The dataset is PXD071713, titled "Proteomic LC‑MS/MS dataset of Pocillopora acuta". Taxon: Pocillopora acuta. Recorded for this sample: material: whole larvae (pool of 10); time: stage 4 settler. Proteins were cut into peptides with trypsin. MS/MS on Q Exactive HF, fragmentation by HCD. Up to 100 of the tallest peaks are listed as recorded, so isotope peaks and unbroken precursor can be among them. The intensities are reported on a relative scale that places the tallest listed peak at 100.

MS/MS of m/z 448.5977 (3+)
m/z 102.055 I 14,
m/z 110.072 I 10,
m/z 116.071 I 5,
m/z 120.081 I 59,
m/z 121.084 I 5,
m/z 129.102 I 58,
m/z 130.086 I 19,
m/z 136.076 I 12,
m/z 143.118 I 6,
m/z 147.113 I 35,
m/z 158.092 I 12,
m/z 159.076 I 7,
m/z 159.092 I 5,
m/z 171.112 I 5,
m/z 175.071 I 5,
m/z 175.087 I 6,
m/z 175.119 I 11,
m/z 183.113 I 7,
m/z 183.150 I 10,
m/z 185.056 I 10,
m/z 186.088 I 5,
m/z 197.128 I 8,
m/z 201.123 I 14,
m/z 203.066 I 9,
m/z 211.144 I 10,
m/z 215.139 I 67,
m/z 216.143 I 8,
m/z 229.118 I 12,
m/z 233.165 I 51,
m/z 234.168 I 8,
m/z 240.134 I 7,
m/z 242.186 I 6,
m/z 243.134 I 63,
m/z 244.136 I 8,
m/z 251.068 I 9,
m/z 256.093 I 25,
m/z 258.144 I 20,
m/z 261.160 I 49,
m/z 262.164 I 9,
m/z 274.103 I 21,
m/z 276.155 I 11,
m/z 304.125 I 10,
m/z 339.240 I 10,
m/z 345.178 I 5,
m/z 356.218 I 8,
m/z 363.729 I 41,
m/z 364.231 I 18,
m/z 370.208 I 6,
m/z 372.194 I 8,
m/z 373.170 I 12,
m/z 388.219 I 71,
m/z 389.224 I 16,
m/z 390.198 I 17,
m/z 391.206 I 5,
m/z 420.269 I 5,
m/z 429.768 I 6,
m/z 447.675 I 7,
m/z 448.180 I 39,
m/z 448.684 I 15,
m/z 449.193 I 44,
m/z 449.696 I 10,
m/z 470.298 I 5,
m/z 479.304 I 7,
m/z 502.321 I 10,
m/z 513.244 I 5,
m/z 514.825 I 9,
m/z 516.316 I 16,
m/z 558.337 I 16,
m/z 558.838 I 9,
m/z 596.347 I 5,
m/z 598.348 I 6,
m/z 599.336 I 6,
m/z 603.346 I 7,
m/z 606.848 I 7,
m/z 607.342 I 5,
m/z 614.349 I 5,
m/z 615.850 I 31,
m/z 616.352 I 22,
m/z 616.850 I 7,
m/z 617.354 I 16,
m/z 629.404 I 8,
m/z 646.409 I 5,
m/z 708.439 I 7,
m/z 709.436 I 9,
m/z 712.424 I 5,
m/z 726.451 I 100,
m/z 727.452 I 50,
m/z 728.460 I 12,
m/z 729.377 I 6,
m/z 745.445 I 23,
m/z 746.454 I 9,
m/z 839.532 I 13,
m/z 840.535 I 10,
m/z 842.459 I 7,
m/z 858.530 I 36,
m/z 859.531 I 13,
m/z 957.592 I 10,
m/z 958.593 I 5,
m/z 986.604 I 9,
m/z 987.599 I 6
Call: IDSAVLKDILEK 99%
PTMs: none; Elemental formula: C60H106N14O20; Calculated mass: 1342.7708 Da; Error: +0.4 ppm; Matched intensity: 30%; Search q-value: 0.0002; Neutral mass: 1342.771 Da; Order not fixed by the main ion series: K7-D8
Ions assigned:
147.113,y1 +K
276.155,y2 +E
502.321,y4 +IL
745.445,y6 +KD
858.530,y7 +L
429.768,y7++
957.592,y8 +V
479.304,y8++
514.825,y9++ +A
558.337,y10++ +S
615.850,y11++ +D
229.118,b2 +ID
599.336,b6
842.459,b8 +KD
129.102,y1-H2O
130.086,y1-NH3
258.144,y2-H2O
470.298,y8-H2O++
606.848,y11-H2O++
607.342,y11-NH3++
201.123,a2
256.093,DSA-H2O internal
274.103,DSA internal
373.170,DSAV internal
102.055,immonium E
558.838,y10++ 13C
616.352,y11++ 13C
616.850,y11++ 13C2
746.454,y6 13C
859.531,y7 13C
958.593,y8 13C
Another precursor seems to contribute: IEIFIPLKPGSK/3 at m/z 447.94, with b2 243.134, b3 356.218, y4 388.219, y5 516.316, y7 726.451, y8 839.532, y9 986.604